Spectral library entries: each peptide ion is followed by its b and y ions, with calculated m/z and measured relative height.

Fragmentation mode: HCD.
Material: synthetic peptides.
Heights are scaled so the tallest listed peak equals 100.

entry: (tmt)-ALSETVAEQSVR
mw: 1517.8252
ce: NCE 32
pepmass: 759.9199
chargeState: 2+
m_z: [175.119, 301.207, 361.219, 414.291, 489.278, 501.323, 630.366, 689.358, 731.414, 788.426, 830.482, 889.474, 901.519, 1018.516, 1030.562, 1105.548, 1218.632, 1245.652]
intensity: [78.0, 100.0, 14.0, 79.0, 79.0, 29.0, 50.0, 28.0, 50.0, 15.0, 62.0, 27.0, 42.0, 28.0, 54.0, 53.0, 53.0, 12.0]
assignment: ["y1", "b1", "y3", "b2", "y4", "b3", "b4", "y6", "b5", "y7", "b6", "y8", "b7", "y9", "b8", "y10", "y11", "b10"]

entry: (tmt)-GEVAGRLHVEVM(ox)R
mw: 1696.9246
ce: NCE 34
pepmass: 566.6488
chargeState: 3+
m_z: [175.119, 400.235, 416.234, 421.223, 456.777, 515.303, 525.306, 574.841, 586.340, 639.362, 641.856, 643.361, 688.896, 762.414, 899.477]
intensity: [79.0, 52.6, 21.1, 10.5, 10.5, 10.5, 42.1, 21.1, 15.8, 100.0, 10.5, 10.5, 42.1, 21.1, 5.3]
assignment: ["y1", "b6++", "b2", "y3", "b7++", "b3", "b8++", "b9++", "b4", "b10++", "y11++", "b5", "b11++", "b12++", "y7"]

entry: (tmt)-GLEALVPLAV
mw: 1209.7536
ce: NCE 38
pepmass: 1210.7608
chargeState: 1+
m_z: [287.192, 399.260, 400.276, 529.318, 600.355, 713.440, 812.508]
intensity: [8.0, 2.0, 10.0, 50.0, 100.0, 68.0, 15.0]
assignment: ["b1", "y4", "b2", "b3", "b4", "b5", "b6"]

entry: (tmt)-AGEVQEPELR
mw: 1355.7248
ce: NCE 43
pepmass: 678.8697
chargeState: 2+
m_z: [175.119, 288.203, 301.207, 322.174, 358.229, 417.246, 487.271, 514.298, 586.340, 643.341, 714.398, 771.400, 843.441, 870.468, 940.494, 999.511, 1056.532, 1069.536]
intensity: [72.0, 100.0, 23.0, 1.0, 13.0, 2.0, 81.0, 75.0, 45.0, 5.0, 41.0, 5.0, 31.0, 11.0, 3.0, 1.0, 9.0, 7.0]
assignment: ["y1", "y2", "b1", "y5++", "b2", "y3", "b3", "y4", "b4", "y5", "b5", "y6", "b6", "y7", "b7", "y8", "y9", "b8"]

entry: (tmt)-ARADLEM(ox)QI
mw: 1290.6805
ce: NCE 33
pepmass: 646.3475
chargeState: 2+
m_z: [132.102, 260.160, 301.207, 322.190, 378.732, 407.196, 443.253, 457.308, 516.771, 528.346, 580.800, 643.372, 649.323, 756.457, 885.499, 991.488, 1032.535, 1160.593]
intensity: [5.0, 15.0, 3.0, 54.0, 8.0, 13.0, 68.0, 4.0, 49.0, 3.0, 100.0, 38.0, 7.0, 7.0, 30.0, 3.0, 15.0, 3.0]
assignment: ["y1", "y2", "b1", "b4++", "b5++", "y3", "b6++", "b2", "b7++", "b3", "b8++", "b4", "y5", "b5", "b6", "y8", "b7", "b8"]

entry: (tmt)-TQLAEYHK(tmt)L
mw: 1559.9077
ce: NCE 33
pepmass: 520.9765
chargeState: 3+
m_z: [313.713, 331.218, 395.245, 459.276, 459.766, 489.360, 536.785, 551.827, 572.361, 626.419, 643.398, 772.440, 789.482, 918.525, 935.504, 989.562]
intensity: [50.0, 6.0, 25.0, 39.0, 3.0, 100.0, 14.0, 1.0, 39.0, 47.0, 36.0, 76.0, 12.0, 6.0, 29.0, 2.0]
assignment: ["y3++", "b1", "y4++", "b2", "y5++", "y2", "b7++", "y7++", "b3", "y3", "b4", "b5", "y4", "y5", "b6", "y6"]